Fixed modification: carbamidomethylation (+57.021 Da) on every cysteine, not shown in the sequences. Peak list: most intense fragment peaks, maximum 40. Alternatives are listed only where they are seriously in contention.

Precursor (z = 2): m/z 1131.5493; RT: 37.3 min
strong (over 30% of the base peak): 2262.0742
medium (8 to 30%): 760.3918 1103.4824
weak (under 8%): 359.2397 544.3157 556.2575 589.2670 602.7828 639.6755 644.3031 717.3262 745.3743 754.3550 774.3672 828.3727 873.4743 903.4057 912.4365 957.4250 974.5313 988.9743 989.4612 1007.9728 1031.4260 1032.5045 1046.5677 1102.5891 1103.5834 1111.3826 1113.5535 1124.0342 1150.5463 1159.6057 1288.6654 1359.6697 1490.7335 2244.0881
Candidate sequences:
- WVSEAAQMAEGGATLSEGQLAR [0.99]
Modifications: none | Theoretical neutral mass: 2261.0746 Da | Cleavages seen: 12 of 21 | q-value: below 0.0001 | Order taken from the database: W1-V2, S3-A6, G12-A13, S16-E17, G18-Q19, L20-R22
Fragment ions: 2262.0742 precursor; 760.3918 y7; 1103.4824 b10; 544.3157 y5; 903.4057 b8; 359.2397 y3; 1359.6697 y14; 1159.6057 y12; 1288.6654 y13; 988.9743 y20++; 1102.5891 y11; 957.4250 b9-NH3; 754.3550 b7-H2O; 1490.7335 y15; 873.4743 y8; 974.5313 y9; 644.3031 b6

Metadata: The sample material stems from Caulobacter vibrioides NA1000. Experimental condition: strain: NA1000; material: whole cells. The peptides result from digestion with trypsin. Mass spectrometer used: timsTOF Pro.